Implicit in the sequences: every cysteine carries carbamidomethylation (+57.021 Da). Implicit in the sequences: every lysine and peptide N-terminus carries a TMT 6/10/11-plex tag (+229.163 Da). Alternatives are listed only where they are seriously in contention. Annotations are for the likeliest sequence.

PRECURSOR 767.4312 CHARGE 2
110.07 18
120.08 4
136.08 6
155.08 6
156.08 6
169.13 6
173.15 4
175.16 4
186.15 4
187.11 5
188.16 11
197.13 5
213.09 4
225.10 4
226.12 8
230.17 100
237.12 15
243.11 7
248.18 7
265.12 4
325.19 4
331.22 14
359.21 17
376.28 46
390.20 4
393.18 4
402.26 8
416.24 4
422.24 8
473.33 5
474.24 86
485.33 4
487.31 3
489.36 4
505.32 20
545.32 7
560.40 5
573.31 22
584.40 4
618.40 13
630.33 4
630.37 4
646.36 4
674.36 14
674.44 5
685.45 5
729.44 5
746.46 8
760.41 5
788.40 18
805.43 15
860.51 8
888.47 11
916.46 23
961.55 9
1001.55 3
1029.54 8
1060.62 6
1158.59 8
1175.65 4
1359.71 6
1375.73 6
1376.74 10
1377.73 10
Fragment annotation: tag ion (230.17) | internal NQ (243.11) | a1 (331.22) | b1 (359.21) | y1 (376.28) | y5-NH3++ (422.24) | b2 (474.24) | y2-H2O (487.31) | y2 (505.32) | a3 (545.32) | b3 (573.31) | y3 (618.40) | a4 (646.36) | b4 (674.36) | y4-NH3 (729.44) | y4 (746.46) | a5 (760.41) | b5 (788.40) | y5 (860.51) | a6 (888.47) | b6 (916.46) | y6 (961.55) | a7 (1001.55) | b7 (1029.54) | y7 (1060.62) | b8 (1158.59) | y8 (1175.65)
Ranked matches:
1. Q[Deamidated]N[Deamidated]VTNQLEK 0.99
Modifications: deamidation on Q1 and deamidation on N2; Elemental formula: C60[13C]8H114N14[15N]2O23; Calculated monoisotopic mass: 1532.8452 Da; Protein: Glycosyltransferase 8 domain-containing protein 1 (Glt8d1, Q6NSU3); Species: Mus musculus; Precursor neutral mass: 1532.848 Da; Residues the ladder does not order: none

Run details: The specimen is from Mus musculus. Recorded for this sample: strain: C57BL/6J; material: pancreatic islets.